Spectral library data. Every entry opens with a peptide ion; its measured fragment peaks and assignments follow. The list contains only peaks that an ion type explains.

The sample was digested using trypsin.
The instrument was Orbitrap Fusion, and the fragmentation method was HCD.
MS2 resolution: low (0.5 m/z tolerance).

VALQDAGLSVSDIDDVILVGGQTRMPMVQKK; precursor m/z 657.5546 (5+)
129.11	34	y1-H2O
171.16	22	b2
527.23	21	b5
598.29	15	b6
655.28	24	b7
680.99	99	y12²⁺
730.43	71	y6
731.34	37	y6+i
787.06	100	y14²⁺
837.41	18	b9-H2O
843.55	65	y15²⁺
861.47	13	y7
893.14	14	y16²⁺
950.57	17	y17²⁺
1008.18	52	y18²⁺
1074.60	11	b22-H2O²⁺
1122.11	9	y20²⁺
1156.62	7	b12
1157.49	6	b12+i
1165.60	14	y21²⁺
Certainty: 99%

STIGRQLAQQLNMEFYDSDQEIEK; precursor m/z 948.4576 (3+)
129.10	54	y1-H2O
136.09	50	immonium Y
147.07	30	y1
258.20	29	b5²⁺
359.19	19	b4
478.33	21	b9²⁺
542.18	35	b10²⁺
598.99	45	b11²⁺
643.18	18	b6
655.62	20	b12²⁺
721.45	50	b13²⁺
756.46	58	b7
757.40	24	b7+i
799.45	20	a8
827.52	81	b8
828.41	29	b8+i
848.32	44	y7
849.35	28	y7+i
955.54	76	b9
956.49	41	b9+i
963.34	78	y8
964.35	29	y8+i
1083.52	55	b10
1084.60	35	b10+i
1126.47	100	y9
1127.47	68	y9+i
1196.56	51	b11
1197.62	31	b11+i
1273.48	95	y10
1274.48	57	y10+i
1310.66	30	b12
1402.44	48	y11
1403.59	29	y11+i
1533.57	19	y12
Certainty: 99%

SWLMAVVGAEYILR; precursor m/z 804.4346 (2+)
135.99	28	immonium Y
175.07	27	y1
246.18	40	a2
274.04	88	b2
359.10	10	a3
387.21	48	b3
388.14	11	b3+i
564.31	12	y4
571.21	23	b5-H2O
589.27	21	b5
670.29	14	b6-H2O
688.39	12	b6
764.39	19	y6
821.39	98	y7
822.47	42	y7+i
920.41	100	y8
921.49	38	y8+i
1019.57	68	y9
1020.52	32	y9+i
1090.65	57	y10
1091.58	30	y10+i
1221.58	69	y11
1222.56	31	y11+i
1334.74	25	y12
1335.78	10	y12+i
Certainty: 99%

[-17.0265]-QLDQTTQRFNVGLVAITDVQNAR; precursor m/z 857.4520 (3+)
157.10	26	y1-H2O
175.13	23	y1
342.18	69	y3-H2O
488.30	24	y4
569.28	14	b5 or y5-H2O
587.29	45	y5
588.30	18	y5+i
608.37	29	b10²⁺
657.65	36	b11²⁺
677.49	28	b12-H2O²⁺
686.54	62	b12²⁺
702.33	50	y6
742.96	28	b13²⁺
792.70	14	b14²⁺
803.35	100	y7
804.38	57	y7+i
887.42	23	y16²⁺
916.38	79	y8
917.42	39	y8+i
987.45	82	y9
988.44	63	y9+i
1086.54	27	y10
1215.42	22	b10
1314.58	14	b11
1371.54	43	b12
1484.66	21	b13
Certainty: 99%